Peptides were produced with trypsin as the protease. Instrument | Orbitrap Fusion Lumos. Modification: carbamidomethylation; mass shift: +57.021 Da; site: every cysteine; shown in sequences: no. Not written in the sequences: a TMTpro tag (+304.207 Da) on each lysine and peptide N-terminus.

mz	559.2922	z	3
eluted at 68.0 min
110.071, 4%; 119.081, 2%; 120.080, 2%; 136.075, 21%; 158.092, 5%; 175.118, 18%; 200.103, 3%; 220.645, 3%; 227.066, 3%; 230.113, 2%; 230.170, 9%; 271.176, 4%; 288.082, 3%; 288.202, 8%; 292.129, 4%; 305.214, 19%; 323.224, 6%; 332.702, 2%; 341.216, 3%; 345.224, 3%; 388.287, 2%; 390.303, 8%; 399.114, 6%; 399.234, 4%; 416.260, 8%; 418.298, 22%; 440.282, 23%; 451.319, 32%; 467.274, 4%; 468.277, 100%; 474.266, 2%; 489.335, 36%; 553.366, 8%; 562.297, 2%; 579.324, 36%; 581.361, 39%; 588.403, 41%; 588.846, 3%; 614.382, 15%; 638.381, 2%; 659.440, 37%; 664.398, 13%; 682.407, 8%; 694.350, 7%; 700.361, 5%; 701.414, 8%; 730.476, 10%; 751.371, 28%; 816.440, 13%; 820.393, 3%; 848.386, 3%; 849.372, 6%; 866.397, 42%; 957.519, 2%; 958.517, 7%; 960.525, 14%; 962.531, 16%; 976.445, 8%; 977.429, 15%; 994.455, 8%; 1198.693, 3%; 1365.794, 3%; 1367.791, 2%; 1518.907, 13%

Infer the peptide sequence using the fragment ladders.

The precursor at m/z 559.2922, charge 3+, has a neutral mass of 1674.855 Da.

For the y series, read from the C-terminus and start from water plus a proton (19.018):
y1 175.118: +156.100 = R
y2 288.202: +113.084 = L/I
y3 416.260: +128.058 = Q
y4 579.324: +163.064 = Y
y5 694.350: +115.026 = D
y6 751.371: +57.021 = G
y7 866.397: +115.026 = tentatively D
y8 994.455: +128.058 = Q
The whole peptide (MH+) lies 681.41 above the last y ion, matching unidentified residues

Here is the b series, read from the N-terminus and starting from a proton (1.007):
b1 468.277: +467.270 = Y with the terminal +304.21
b2 581.361: +113.084 = L/I
b3 682.407: +101.046 = T

So far the sequence reads YLTQ[115.026 Da]GDYQLR, with masses in place of the unread parts. Leu and Ile weigh the same, so both are written L.

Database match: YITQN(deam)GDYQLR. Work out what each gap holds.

- N(deam): calculated 115.027, observed 115.026
Its calculated mass is 1674.854 Da, and the precursor gives 1674.855.

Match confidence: 99%
Labelled peaks:
b1	468.277
y7	866.397
b2	581.361
y4	579.324
y6	751.371
a1	440.282
Imm-Y	136.075
whole tag	305.214
y1	175.118
y8-NH3	977.429
b3-H2O	664.398
y3	416.260
b3	682.407
y8	994.455
a2	553.366
y8-H2O	976.445
y2	288.202
y5	694.350
y7-NH3	849.372
y1-NH3	158.092
int YQ	292.129
y3-NH3	399.234
y2-NH3	271.176
int N(deam)GD	288.082
y7-H2O	848.386
int TQ	230.113
y4-NH3	562.297